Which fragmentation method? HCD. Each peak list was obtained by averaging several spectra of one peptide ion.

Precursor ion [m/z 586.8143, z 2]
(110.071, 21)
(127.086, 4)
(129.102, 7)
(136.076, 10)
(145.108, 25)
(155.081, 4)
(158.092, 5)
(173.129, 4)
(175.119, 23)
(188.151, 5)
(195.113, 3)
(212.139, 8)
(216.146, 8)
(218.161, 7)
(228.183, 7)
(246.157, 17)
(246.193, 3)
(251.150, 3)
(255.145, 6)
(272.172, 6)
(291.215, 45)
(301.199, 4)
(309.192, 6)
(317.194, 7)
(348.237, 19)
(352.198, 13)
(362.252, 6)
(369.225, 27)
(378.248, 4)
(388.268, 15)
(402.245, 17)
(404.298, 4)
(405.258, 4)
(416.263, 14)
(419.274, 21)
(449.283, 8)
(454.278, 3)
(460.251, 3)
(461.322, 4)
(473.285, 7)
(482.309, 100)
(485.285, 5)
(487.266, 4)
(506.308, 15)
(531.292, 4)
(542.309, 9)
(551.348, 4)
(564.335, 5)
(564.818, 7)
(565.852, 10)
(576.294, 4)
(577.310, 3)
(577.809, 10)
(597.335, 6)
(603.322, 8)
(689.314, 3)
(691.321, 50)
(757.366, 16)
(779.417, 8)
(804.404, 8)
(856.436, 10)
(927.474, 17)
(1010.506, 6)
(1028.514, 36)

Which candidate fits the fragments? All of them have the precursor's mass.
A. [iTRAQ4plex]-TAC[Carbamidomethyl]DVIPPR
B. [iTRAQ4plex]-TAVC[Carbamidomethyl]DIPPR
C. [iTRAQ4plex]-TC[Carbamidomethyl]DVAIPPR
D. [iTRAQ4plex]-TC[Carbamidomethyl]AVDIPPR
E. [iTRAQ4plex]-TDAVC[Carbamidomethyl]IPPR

B, i.e. [iTRAQ4plex]-TAVC[Carbamidomethyl]DIPPR. Compare the matched b and y ions: 10 for A, 14 for B, 8 for C, 10 for D and 9 for E.

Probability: 99%
Peak annotations: 482.309 y4, 691.321 b5, 369.225 y3, 145.108 tag ion, 175.119 y1, 246.157 b1, 927.474 y8, 757.366 y6, 388.268 a3, 416.263 b3, 352.198 y3-NH3, 856.436 y7, 577.809 precursor-H2O^2+, 804.404 b6, 317.194 b2, 218.161 a1, 272.172 y2, 597.335 y5, 255.145 y2-NH3, 158.092 y1-NH3, 576.294 b4, 195.113 internal-PP